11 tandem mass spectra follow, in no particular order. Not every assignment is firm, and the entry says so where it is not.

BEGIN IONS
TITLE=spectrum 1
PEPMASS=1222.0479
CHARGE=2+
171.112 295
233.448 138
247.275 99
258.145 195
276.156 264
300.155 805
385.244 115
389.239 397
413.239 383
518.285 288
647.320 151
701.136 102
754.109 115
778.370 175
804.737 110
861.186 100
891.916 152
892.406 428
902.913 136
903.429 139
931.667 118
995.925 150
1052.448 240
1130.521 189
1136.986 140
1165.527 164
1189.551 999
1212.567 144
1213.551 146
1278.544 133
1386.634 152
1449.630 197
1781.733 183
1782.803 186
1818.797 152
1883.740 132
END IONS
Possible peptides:
- AVEIFTTC(cam)AHM(ox)IC(cam)NMEELEK at M+1 - 0.99
Bonds covered: 14 of 19
Ions assigned:
b2 171.11
y2-H2O 258.15
y2 276.16
b3 300.16
a4 385.24
y3 389.24
b4 413.24
y4 518.29
y5 647.32
y6 778.37
y7 892.41
y8 1052.45
b10 1130.52
y9 1165.53
precursor-CH4SO 2+ 1189.55
b11-CH4SO 1213.55
y11 1449.63
y14 1781.73
y15-CH4SO 1818.80

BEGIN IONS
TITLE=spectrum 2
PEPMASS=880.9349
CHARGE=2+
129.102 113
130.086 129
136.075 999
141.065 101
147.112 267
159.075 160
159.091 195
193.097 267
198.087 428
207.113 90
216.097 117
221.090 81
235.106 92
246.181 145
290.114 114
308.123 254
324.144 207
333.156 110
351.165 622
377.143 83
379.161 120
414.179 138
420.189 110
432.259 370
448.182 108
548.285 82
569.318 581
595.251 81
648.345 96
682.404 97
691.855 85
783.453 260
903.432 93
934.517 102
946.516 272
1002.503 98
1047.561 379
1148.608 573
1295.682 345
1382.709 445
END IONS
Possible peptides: unassigned

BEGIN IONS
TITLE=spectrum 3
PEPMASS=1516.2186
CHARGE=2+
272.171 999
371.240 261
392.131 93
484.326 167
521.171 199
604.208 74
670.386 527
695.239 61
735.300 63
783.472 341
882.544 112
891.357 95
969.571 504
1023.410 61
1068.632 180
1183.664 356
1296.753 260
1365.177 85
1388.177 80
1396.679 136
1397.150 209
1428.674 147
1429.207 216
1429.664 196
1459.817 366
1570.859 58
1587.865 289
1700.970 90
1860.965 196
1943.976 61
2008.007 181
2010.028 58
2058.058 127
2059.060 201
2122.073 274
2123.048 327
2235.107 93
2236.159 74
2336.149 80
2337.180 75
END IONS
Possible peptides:
- SSPM(ox)M(ox)ETINM(ox)C(cam)LQYLDVSVLGELVPR at M+1 - 0.99
Bonds covered: 19 of 25
Ions assigned:
y2 272.17
y3 371.24
internal PM(ox)M(ox) 392.13
y4 484.33
internal PM(ox)M(ox)E 521.17
y6 670.39
b6 695.24
internal PM(ox)M(ox)ETI 735.30
y7 783.47
y8 882.54
b8-H2O 891.36
y9 969.57
b9 1023.41
y10 1068.63
y11 1183.66
y12 1296.75
y24-CH4SO 2+ 1396.68
y24 2+ 1428.67
y13 1459.82
y14-NH3 1570.86
y14 1587.87
y15 1700.97
y16 1860.97
y17 2008.01
y18-CH4SO 2058.06
y18-CH4SO isotope 2059.06
y18 2122.07
y18 isotope 2123.05
y19 2235.11
y20 2336.15
y20 isotope 2337.18

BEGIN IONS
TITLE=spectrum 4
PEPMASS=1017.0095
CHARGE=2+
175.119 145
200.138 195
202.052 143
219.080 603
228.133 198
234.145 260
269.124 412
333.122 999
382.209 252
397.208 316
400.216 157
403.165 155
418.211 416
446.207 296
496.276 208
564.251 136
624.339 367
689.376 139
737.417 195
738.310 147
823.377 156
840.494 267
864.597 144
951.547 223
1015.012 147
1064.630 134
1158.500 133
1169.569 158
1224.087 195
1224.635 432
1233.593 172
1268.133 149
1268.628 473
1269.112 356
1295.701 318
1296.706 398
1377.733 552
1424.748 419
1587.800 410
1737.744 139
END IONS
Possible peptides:
- AM(ox)NLYEAC(cam)LTLLQVYSK - 0.99
Precursor mass error: +1.7 ppm
Bonds covered: 12 of 16
Ions assigned:
internal NL-CO 200.14
b2 219.08
internal NL 228.13
y2 234.15
b3-CH4SO 269.12
b3 333.12
b4-CH4SO 382.21
y3 397.21
a4 418.21
b4 446.21
y4 496.28
y5 624.34
y6 737.42
b6 738.31
y8 951.55
y9 1064.63
y11 1295.70
y11 isotope 1296.71
y12 1424.75
y13 1587.80

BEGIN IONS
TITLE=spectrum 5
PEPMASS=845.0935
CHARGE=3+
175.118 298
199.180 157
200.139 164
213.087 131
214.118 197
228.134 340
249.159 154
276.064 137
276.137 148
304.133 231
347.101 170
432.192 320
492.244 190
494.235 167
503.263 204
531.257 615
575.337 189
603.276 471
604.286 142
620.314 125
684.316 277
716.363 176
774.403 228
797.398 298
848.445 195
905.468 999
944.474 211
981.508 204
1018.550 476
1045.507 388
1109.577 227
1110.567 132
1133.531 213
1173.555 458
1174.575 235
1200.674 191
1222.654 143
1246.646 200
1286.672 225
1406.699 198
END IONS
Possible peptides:
- VQM(ox)GVPFTEQIIQTFLNM(ox)FTR at M+1 - 0.99
Bonds covered: 11 of 20
Ions assigned:
y1 175.12
a2 200.14
b2 228.13
internal M(ox)GV 304.13
b4 432.19
a5 503.26
b5 531.26
internal PFTEQ 603.28
internal PFTEQ isotope 604.29
y5-CH4SO 620.31
y5 684.32
internal PFTEQI 716.36
y6 797.40
y7 944.47
y8-CH4SO 981.51
y8 1045.51
y9-CH4SO 1109.58
y9-CH4SO isotope 1110.57
b10 1133.53
y9 1173.56
y9 isotope 1174.58
y10-CH4SO 1222.65
b11 1246.65
y10 1286.67

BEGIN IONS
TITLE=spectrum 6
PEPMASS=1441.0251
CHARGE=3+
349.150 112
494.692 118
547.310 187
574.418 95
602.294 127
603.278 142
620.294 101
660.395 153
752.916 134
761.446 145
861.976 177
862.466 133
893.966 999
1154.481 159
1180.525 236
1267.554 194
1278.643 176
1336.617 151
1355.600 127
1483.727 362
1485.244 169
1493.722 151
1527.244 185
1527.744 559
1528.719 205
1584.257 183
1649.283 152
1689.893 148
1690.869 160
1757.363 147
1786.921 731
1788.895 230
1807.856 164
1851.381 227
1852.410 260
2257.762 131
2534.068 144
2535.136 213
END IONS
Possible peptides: unidentified

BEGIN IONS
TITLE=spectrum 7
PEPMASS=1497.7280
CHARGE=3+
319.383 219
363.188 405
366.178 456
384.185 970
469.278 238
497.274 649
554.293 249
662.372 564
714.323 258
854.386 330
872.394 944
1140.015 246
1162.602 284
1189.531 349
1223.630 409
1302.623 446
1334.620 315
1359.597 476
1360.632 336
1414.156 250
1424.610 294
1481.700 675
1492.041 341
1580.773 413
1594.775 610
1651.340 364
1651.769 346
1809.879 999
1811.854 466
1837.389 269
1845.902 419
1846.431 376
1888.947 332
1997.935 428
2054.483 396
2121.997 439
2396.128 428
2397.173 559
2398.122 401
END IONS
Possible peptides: unknown

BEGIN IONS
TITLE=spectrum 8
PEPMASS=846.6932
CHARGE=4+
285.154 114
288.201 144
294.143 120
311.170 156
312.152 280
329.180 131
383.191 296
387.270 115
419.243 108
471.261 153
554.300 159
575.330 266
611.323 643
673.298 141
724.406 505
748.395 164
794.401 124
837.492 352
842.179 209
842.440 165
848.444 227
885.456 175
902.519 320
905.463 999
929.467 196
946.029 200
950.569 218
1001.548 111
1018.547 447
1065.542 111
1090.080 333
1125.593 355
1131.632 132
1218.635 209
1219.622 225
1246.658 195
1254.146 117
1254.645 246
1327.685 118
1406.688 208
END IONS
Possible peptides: unassigned

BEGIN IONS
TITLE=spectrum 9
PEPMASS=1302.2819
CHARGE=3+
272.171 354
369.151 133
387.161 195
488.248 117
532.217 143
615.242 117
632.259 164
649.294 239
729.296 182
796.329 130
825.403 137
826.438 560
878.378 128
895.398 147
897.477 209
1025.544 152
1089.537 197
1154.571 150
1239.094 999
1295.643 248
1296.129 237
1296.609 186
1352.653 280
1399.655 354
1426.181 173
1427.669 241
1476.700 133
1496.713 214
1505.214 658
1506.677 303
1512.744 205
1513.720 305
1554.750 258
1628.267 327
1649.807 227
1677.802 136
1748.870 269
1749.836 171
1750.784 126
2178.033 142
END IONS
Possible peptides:
- NANSYVM(ox)VGTFNLPSDGSAVDVHINMEQAPIQSEPR at M+1 - 0.99
Bonds covered: 21 of 35
Ions assigned:
y2 272.17
b4-H2O 369.15
b4 387.16
y4 488.25
b5-H2O 532.22
b6-NH3 632.26
b6 649.29
b7 796.33
y14 2+ 825.40
y7 826.44
b8-NH3 878.38
b8 895.40
y8 897.48
y9 1025.54
y20 2+ 1089.54
y10 1154.57
y23 2+ 1239.09
y24 2+ 1295.64
y24 2+ isotope 1296.13
y24 2+ 2nd isotope 1296.61
y25 2+ 1352.65
y12 1399.66
y26 2+ 1426.18
b13 1427.67
y27 2+ 1476.70
y28-NH3 2+ 1496.71
y28 2+ 1505.21
b14-H2O 1506.68
y13 1512.74
y29 2+ 1554.75
y30 2+ 1628.27
y14 1649.81
y31 2+ 1677.80
y15 1748.87
y20 2178.03

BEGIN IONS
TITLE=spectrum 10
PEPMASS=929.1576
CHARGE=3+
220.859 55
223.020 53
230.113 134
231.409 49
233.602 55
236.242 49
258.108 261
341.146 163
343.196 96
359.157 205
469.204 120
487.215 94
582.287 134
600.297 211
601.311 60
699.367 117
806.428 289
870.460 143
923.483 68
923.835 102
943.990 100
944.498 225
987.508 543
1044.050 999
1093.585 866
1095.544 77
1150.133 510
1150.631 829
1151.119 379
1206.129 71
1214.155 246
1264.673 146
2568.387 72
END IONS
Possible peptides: no peptide assigned

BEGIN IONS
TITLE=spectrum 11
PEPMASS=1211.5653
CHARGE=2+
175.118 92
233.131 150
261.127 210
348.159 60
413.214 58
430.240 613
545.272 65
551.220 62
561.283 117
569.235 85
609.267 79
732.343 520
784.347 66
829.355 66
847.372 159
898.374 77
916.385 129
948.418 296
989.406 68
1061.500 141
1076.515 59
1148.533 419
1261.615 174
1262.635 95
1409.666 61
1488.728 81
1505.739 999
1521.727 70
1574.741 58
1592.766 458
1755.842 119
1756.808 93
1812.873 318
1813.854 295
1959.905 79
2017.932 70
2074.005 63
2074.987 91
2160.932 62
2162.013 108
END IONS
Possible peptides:
- M(ox)LSGGFGYSPFLSITDGNMPGTR at M+1 - 0.99
Bonds covered: 16 of 22
Ions assigned:
y1 175.12
a2 233.13
b2 261.13
b3 348.16
y4-NH3 413.21
y4 430.24
b6-CH4SO 545.27
y5 561.28
b6 609.27
y7 732.34
b8 829.36
y8 847.37
b9-H2O 898.37
b9 916.39
y9 948.42
y10 1061.50
y11 1148.53
y12 1261.62
y12 isotope 1262.64
y14-NH3 1488.73
y14 1505.74
b15 1574.74
y15 1592.77
y16 1755.84
y17 1812.87
y17 isotope 1813.85
y18 1959.91

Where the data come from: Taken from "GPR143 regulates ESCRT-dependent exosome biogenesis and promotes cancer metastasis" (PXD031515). Species sampled: Homo sapiens. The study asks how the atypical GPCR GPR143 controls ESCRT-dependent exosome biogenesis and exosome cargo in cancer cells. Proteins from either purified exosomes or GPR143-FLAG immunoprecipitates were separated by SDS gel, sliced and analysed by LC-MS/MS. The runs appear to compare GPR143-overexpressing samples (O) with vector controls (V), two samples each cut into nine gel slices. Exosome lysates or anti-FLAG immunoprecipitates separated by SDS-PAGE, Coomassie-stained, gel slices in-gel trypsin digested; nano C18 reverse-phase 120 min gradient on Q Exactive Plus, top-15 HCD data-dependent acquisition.